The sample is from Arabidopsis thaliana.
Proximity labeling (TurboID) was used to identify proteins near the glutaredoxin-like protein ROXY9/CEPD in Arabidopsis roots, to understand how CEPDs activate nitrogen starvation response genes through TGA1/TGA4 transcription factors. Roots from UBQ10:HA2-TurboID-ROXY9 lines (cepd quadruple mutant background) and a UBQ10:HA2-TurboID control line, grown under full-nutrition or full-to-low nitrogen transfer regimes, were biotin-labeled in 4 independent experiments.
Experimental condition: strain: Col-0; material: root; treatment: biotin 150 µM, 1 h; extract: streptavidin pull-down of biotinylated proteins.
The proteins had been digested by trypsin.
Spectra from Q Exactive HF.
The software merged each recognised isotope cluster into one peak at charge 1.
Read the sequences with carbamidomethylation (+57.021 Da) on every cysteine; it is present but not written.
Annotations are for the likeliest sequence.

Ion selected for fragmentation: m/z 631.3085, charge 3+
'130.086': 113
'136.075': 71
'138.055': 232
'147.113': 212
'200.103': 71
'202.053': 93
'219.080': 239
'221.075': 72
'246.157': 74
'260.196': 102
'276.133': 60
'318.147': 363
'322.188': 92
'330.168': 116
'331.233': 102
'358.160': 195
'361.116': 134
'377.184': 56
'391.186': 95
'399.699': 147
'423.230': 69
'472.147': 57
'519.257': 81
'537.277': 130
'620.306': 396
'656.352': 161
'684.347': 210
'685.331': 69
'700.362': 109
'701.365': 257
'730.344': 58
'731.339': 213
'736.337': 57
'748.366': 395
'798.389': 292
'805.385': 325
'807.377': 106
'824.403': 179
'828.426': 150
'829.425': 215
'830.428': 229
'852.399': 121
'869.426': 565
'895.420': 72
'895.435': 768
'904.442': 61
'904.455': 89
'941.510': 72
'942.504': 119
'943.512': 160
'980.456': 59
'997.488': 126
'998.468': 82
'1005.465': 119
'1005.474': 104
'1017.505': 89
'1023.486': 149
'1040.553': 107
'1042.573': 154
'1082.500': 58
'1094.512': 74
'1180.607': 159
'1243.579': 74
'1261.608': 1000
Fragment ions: y1 +K (147.113); y2 +L (260.196); y3 +A (331.233); y5 +CE (620.306); y6 +Q (748.366); y7 +F (895.435); y8 +Q (1023.486); b3 +ALH (322.188); b4 +T (423.230); b5 +N (537.277); b6 +F (684.347); b7 +N (798.389); b7²⁺ (399.699); b8 +A (869.426); b9 +Q (997.488); y1-NH3 (130.086); y6-NH3 (731.339); y8-H2O (1005.474); b7-NH3²⁺ (391.186); b8-NH3 (852.399); b9-NH3 (980.456); a6 (656.352); int AQ (200.103); int QF (276.133); int CEA (361.116)
Match: ALHTNFNAQFQCEALK [very strong, 99%]
Chemical formula: C83H126N24O25S
Mass error: -0.5 ppm
Cleavages seen: 12 of 15
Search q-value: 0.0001